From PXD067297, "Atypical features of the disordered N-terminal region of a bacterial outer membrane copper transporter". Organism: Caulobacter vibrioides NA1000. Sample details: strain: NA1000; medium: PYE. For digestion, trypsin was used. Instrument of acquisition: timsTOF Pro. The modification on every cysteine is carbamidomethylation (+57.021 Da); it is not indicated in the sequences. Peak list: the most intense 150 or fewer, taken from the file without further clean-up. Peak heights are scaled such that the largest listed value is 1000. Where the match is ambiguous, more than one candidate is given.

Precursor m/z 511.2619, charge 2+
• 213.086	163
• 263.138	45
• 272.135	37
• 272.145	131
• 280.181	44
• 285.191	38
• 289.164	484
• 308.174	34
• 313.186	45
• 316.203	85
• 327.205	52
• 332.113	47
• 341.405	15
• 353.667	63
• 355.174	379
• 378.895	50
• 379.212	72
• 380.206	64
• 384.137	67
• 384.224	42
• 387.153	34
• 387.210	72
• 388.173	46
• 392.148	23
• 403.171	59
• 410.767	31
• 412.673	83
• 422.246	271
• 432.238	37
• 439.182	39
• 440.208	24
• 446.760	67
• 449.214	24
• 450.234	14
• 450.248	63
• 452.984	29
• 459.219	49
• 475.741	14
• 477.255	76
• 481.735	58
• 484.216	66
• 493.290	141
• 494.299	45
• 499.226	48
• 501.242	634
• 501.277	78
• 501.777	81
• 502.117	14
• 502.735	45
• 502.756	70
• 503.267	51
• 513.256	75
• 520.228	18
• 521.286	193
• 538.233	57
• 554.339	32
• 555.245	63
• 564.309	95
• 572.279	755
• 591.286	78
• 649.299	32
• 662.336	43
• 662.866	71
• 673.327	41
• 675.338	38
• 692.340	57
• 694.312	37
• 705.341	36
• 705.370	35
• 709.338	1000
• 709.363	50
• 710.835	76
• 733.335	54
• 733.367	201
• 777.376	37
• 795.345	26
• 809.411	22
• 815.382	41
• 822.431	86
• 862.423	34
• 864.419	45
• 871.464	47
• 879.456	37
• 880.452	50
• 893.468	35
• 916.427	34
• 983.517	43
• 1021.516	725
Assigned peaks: 213.09 = internal PD | 272.14 = y2-NH3 | 285.19 = a4 | 289.16 = y2 | 308.17 = internal GLH | 313.19 = b4 | 355.17 = y6++ | 379.21 = internal AGLH | 432.24 = b5-H2O | 450.25 = b5 | 475.74 = y9++ | 484.22 = y4-NH3 | 493.29 = a6 | 501.24 = y4 | 502.76 = parent-NH3++ | 503.27 = b6-H2O | 521.29 = b6 | 555.25 = y5-NH3 | 572.28 = y5 | 705.37 = a8 | 709.34 = y6 | 733.37 = b8 | 822.43 = y7 | 862.42 = y8-NH3 | 879.46 = y8 | 1021.52 = parent
Best hit: AAGLHAPDNR
How sure: confident
Elemental formula: C42H68N16O14; Calculated mass: 1020.5101 Da; Matched intensity: 62%; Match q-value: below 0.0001; Protein's organism: Caulobacter vibrioides; Precursor neutral mass: 1020.509 Da; Order not shown by the fragments: P7-D8, N9-R10